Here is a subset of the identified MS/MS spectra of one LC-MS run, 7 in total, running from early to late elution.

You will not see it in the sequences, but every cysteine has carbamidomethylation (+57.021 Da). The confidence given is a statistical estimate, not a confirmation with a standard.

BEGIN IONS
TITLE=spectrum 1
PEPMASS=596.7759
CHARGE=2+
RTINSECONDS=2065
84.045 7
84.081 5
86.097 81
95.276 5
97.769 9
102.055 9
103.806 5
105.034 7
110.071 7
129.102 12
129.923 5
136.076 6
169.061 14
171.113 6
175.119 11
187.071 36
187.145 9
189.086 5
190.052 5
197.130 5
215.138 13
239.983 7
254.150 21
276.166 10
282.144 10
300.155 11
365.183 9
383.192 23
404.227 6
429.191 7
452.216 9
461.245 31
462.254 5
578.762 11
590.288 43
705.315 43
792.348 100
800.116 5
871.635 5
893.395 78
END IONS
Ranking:
  EGLTSDEGQTR (0.99)
Modifications: none; Bond coverage: 9 of 10; Observed mass: 1191.537 Da
Ion assignments: 175.119 [y1]; 276.166 [y2]; 404.227 [y3]; 461.245 [y4]; 590.288 [y5]; 705.315 [y6]; 792.348 [y7]; 893.395 [y8]; 187.071 [b2]; 300.155 [b3]; 169.061 [b2-H2O]; 282.144 [b3-H2O]; 383.192 [b4-H2O]; 102.055 [a1]; 171.113 [int GL]; 187.145 [int LT-CO]; 189.086 [int TS]; 197.130 [int LT-H2O]; 215.138 [int LT]; 84.045 [Imm-E-H2O]; 86.097 [Imm-L/I]

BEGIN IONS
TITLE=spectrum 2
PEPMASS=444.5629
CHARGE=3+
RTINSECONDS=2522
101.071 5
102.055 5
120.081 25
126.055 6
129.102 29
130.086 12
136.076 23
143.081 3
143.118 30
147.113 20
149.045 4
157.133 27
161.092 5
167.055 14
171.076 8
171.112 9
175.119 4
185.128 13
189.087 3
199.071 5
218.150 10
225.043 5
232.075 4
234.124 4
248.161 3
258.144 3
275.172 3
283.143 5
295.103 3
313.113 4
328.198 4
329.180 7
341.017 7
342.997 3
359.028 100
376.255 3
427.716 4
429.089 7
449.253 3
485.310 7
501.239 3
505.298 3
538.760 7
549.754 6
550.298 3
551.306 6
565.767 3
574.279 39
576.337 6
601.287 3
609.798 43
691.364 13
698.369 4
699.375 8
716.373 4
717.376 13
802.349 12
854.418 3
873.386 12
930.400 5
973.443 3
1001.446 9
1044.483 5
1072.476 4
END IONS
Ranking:
  LAAIRDACDQAK (0.90)
Modifications: only the fixed ones; Bond coverage: 5 of 11; Observed mass: 1330.667 Da
Ion assignments: 147.113 [y1]; 218.150 [y2]; 538.760 [y9²⁺]; 574.279 [y10²⁺]; 609.798 [y11²⁺]; 185.128 [b2]; 129.102 [y1-H2O]; 130.086 [y1-NH3]; 328.198 [y3-H2O]; 329.180 [y3-NH3]; 565.767 [y10-NH3²⁺]; 601.287 [y11-NH3²⁺]; 854.418 [b8-NH3]; 427.716 [b8-NH3²⁺]; 157.133 [a2]; 101.071 [Imm-Q]

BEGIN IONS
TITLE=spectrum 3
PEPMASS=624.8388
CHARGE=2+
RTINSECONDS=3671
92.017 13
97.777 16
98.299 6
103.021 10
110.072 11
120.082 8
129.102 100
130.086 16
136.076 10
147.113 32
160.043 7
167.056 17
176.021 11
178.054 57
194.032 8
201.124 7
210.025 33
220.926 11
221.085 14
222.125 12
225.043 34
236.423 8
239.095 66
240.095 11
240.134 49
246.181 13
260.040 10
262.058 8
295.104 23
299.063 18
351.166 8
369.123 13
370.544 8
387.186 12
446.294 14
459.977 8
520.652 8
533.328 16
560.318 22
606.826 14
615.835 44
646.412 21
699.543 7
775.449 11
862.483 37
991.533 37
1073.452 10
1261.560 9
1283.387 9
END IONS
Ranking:
  EKESELSSLVK (0.99)
Modifications: none; Bond coverage: 9 of 10; Observed mass: 1247.663 Da
Ion assignments: 147.113 [y1]; 246.181 [y2]; 446.294 [y4]; 533.328 [y5]; 646.412 [y6]; 775.449 [y7]; 862.483 [y8]; 991.533 [y9]; 560.318 [y10²⁺]; 387.186 [b3]; 129.102 [y1-H2O]; 130.086 [y1-NH3]; 240.134 [b2-H2O]; 615.835 [p-H2O²⁺]

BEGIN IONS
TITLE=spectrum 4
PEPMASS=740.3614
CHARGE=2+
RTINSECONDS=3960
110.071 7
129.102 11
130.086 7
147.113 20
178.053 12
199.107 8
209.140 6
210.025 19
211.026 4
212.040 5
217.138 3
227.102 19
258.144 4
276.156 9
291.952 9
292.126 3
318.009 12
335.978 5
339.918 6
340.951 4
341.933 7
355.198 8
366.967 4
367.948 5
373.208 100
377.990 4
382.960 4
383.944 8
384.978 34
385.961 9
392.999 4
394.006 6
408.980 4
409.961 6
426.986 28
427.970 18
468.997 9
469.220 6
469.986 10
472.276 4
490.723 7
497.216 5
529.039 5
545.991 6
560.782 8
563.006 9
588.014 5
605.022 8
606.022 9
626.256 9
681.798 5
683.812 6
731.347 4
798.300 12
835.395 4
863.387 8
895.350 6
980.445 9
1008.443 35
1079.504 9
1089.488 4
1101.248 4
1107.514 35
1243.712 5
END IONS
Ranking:
  LMDHEDGPLVPEK (0.99)
Modifications: none; Bond coverage: 10 of 12; Observed mass: 1478.708 Da
Ion assignments: 147.113 [y1]; 276.156 [y2]; 373.208 [y3]; 472.276 [y4]; 560.782 [y10²⁺]; 683.812 [y12²⁺]; 497.216 [b4]; 626.256 [b5]; 798.300 [b7]; 895.350 [b8]; 1008.443 [b9]; 1107.514 [b10]; 129.102 [y1-H2O]; 130.086 [y1-NH3]; 258.144 [y2-H2O]; 355.198 [y3-H2O]; 1089.488 [b10-H2O]; 217.138 [a2]; 469.220 [a4]; 980.445 [a9]; 731.347 [p-H2O²⁺]; 199.107 [int PE-CO]; 227.102 [int PE]; 110.071 [Imm-H]

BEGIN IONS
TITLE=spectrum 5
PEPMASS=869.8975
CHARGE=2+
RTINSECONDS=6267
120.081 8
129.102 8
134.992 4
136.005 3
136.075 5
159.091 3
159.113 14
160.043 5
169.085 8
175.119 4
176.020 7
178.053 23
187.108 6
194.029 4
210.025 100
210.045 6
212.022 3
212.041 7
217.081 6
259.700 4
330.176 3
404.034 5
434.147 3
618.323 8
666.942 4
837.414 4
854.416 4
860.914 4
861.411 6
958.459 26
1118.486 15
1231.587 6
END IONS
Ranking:
  SLFCLCPAGDTPSSAR (0.90)
Modifications: only the fixed ones; Bond coverage: 6 of 15; Observed mass: 1737.780 Da
Ion assignments: 175.119 [y1]; 618.323 [y6]; 861.411 [y9]; 958.459 [y10]; 1118.486 [y11]; 1231.587 [y12]; 330.176 [b3-H2O]; 120.081 [Imm-F]

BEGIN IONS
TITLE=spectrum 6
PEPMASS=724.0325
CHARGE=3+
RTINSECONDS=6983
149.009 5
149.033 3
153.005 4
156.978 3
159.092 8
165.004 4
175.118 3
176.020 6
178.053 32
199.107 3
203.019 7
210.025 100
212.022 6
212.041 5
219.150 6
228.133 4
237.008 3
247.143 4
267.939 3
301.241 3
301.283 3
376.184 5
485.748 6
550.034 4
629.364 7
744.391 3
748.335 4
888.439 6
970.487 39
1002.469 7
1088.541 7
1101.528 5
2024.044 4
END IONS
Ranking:
  EKDVWVMNVVPEDGPNTLK (0.90)
Modifications: none; Bond coverage: 5 of 18; Observed mass: 2169.076 Da
Ion assignments: 629.364 [y6]; 744.391 [y7]; 970.487 [y9]; 485.748 [y9²⁺]; 888.439 [b7]; 1002.469 [b8]; 159.092 [Imm-W]

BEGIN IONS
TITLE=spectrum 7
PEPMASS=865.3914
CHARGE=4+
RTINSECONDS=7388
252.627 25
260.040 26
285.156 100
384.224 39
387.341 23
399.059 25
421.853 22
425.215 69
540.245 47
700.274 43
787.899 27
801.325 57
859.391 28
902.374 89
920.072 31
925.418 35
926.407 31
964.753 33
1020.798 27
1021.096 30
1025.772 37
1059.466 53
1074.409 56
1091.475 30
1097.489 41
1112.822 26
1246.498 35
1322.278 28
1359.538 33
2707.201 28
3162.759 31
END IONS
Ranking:
  GLNVWDGFTHRYPEKGGADLGNGDTTCDSYR (0.90)
Modifications: only the fixed ones; Bond coverage: 9 of 30; Observed mass: 3457.536 Da
Ion assignments: 425.215 [y3]; 540.245 [y4]; 700.274 [y5]; 801.325 [y6]; 902.374 [y7]; 1074.409 [y9]; 925.418 [y25³⁺]; 1025.772 [y27³⁺]; 285.156 [b3]; 384.224 [b4]

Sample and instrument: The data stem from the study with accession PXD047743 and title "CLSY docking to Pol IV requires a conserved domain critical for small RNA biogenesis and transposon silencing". Organism of origin: Arabidopsis thaliana. Immunoprecipitation and mass spectrometry of Pol IV complexes from Arabidopsis flowers. NRPD1-3xFLAG variants (wild type, CYC to AAA, YPMF to AAAA) were expressed in nrpd1-3 mutants to test association with CLSY proteins. Non-transgenic wild type controls were used for CLSY IPs. The protease used was trypsin. Instrument: Q Exactive.